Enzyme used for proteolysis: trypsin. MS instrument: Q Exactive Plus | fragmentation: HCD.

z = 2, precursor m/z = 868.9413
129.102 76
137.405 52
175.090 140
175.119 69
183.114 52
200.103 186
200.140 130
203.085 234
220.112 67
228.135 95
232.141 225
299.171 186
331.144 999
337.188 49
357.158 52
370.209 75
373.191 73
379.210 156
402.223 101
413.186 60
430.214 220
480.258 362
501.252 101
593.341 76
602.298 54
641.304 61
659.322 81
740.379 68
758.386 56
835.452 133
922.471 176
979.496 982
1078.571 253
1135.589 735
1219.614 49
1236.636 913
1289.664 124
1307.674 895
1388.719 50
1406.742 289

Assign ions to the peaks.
{"175.119": "y1", "232.141": "y2", "379.210": "y3", "480.258": "y4", "593.341": "y5", "835.452": "y7", "922.471": "y8", "979.496": "y9", "1078.571": "y10", "1135.589": "y11", "1236.636": "y12", "1307.674": "y13", "1406.742": "y14", "203.085": "b2", "331.144": "b3", "430.214": "b4", "501.252": "b5", "602.298": "b6", "659.322": "b7", "758.386": "b8", "1219.614": "y12-NH3", "1289.664": "y13-H2O", "1388.719": "y14-H2O", "413.186": "b4-NH3", "641.304": "b7-H2O", "740.379": "b8-H2O", "175.090": "a2", "200.103": "internal AQ", "200.140": "internal QV-CO", "228.135": "internal QV", "299.171": "internal AQV", "370.209": "internal AQVA"}

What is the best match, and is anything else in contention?
MAQVATGVGSNQITFGR, 99%

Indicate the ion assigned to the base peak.
Ion b3 is the peak at m/z 331.144: the first 3 residues (MAQ), charge 1+.

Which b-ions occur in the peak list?
b2, b3, b4, b5, b6, b7 and b8.

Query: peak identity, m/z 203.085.
Peak m/z 203.085 -> b2: the first 2 residues (MA), charge 1+.

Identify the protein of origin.
Epsin-2 (Epn2, Q8CHU3), residues 154 to 170.